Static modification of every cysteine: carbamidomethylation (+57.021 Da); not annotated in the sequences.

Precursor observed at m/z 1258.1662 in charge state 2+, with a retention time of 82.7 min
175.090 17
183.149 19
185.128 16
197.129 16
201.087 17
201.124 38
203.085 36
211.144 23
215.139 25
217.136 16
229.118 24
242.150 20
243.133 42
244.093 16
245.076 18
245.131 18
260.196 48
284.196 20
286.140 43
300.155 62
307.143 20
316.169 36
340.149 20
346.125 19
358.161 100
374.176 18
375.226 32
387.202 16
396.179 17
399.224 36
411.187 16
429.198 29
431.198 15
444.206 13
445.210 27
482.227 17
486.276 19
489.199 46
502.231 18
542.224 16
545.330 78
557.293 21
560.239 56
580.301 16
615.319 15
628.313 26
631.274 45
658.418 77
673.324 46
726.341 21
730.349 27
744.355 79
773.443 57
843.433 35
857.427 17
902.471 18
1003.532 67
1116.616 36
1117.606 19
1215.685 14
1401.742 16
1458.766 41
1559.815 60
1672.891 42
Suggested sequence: AMLEDIAVLTGGEVITEDLGLDLK
Assignment confidence: high, 99%
Molecular formula: C110H187N25O39S | Calculated monoisotopic mass: 2514.3139 Da | Matched intensity: 79%
Fragment ions:
| m/z | ion |
|---|---|
| 260.196 | y2 |
| 375.226 | y3 |
| 545.330 | y5 |
| 658.418 | y6 |
| 773.443 | y7 |
| 902.471 | y8 |
| 1003.532 | y9 |
| 1116.616 | y10 |
| 1215.685 | y11 |
| 1401.742 | y13 |
| 1458.766 | y14 |
| 1559.815 | y15 |
| 1672.891 | y16 |
| 203.085 | b2 |
| 316.169 | b3 |
| 445.210 | b4 |
| 560.239 | b5 |
| 673.324 | b6 |
| 744.355 | b7 |
| 843.433 | b8 |
| 542.224 | b5-H2O |
| 726.341 | b7-H2O |
| 175.090 | a2 |
| 185.128 | IA internal |
| 197.129 | LT-H2O internal |
| 201.124 | DI-CO internal |
| 215.139 | LT internal |
| 217.136 | ML-CO internal |
| 229.118 | DI internal |
| 243.133 | LE internal |
| 244.093 | GGE internal |
| 245.076 | ED internal |
| 245.131 | ML internal |
| 284.196 | IAV internal |
| 286.140 | GEV internal |
| 300.155 | DIA internal |
| 340.149 | LED-H2O internal |
| 346.125 | TED internal |
| 358.161 | LED internal |
| 374.176 | MLE internal |
| 399.224 | DIAV internal |
| 429.198 | EDIA internal |
| 489.199 | MLED internal |

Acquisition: Proteomics-type runs of Bacillus samples. The sample: organism: Bacillus sp. Proteolysis: trypsin.